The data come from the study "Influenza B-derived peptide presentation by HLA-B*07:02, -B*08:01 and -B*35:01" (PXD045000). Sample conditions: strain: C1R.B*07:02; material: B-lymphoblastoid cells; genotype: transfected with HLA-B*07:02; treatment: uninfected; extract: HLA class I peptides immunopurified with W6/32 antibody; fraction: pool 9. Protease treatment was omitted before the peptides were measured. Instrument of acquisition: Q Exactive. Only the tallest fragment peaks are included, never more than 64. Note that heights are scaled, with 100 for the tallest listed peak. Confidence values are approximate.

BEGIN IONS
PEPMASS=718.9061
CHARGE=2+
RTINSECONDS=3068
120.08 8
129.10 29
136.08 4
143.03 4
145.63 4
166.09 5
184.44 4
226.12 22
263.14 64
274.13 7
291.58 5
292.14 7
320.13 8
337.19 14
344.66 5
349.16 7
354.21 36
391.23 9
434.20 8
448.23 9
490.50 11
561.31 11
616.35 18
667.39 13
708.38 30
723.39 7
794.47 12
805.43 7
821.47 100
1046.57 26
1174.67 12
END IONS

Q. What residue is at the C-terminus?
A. Phenylalanine (F)

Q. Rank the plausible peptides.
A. GPHGVLFLPQKPF
P(correct): 99%
Other contenders: none in contention

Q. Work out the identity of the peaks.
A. 120.08 -> F immonium, 166.09 -> y1, 226.12 -> int PQ, 263.14 -> y2, 274.13 -> b3-H2O, 292.14 -> b3, 349.16 -> b4, 354.21 -> int PQK, 391.23 -> y3, 448.23 -> b5, 561.31 -> b6, 616.35 -> y5, 708.38 -> b7, 821.47 -> b8, 1046.57 -> b10, 1174.67 -> b11

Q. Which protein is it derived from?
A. Lysosomal cobalamin transporter ABCD4 (ABCD4, O14678), residues 452 to 464.

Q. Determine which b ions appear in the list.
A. b3, b4, b5, b6, b7, b8, b10 and b11.

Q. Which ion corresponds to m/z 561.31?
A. It is b6 at m/z 561.31: the first 6 residues (GPHGVL), charge 1+.

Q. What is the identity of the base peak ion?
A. The ion b8 gives the peak at m/z 821.47; it corresponds to the first 8 residues (GPHGVLFL), charge 1+.